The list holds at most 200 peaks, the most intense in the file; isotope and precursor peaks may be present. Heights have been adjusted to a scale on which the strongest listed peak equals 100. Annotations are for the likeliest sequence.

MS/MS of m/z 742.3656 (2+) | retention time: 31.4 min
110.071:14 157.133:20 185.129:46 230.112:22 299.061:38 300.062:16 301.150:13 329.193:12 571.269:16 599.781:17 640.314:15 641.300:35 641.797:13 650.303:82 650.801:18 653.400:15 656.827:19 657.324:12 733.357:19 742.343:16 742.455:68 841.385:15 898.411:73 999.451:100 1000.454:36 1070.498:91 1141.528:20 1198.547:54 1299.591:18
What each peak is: 329.19 is y3 | 640.31 is y6 | 841.39 is y8 | 898.41 is y9 | 999.45 is y10 | 1070.50 is y11 | 1141.53 is y12 | 571.27 is y12^2 | 1198.55 is y13 | 599.78 is y13^2 | 1299.59 is y14 | 650.30 is y14^2 | 185.13 is b2 | 641.30 is y14-H2O^2 | 157.13 is a2 | 733.36 is parent-H2O^2 | 230.11 is internal-TGA | 301.15 is internal-TGAA | 110.07 is H immonium | 641.80 is y14-H2O^2+i | 650.80 is y14^2+i | 1000.45 is y10+i
Top hit: ALTGAATGNSSSHGPR (prob. 99%)
Chemical formula: C59H98N22O23 | Theoretical neutral mass: 1482.7175 Da | Error: -0.6 ppm | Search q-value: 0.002 | Taxon: Drosophila melanogaster | Measured neutral mass: 1482.717 Da | Stretches of unproven order: A1-L2, N9-S10, S11-H13, G14-R16

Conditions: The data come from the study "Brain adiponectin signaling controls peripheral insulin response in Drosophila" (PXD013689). Sample origin: Drosophila melanogaster. The sample: material: whole larvae lysate; extract: anti-Myc immunoprecipitation. Enzyme: trypsin. Instrument for these spectra: Q Exactive.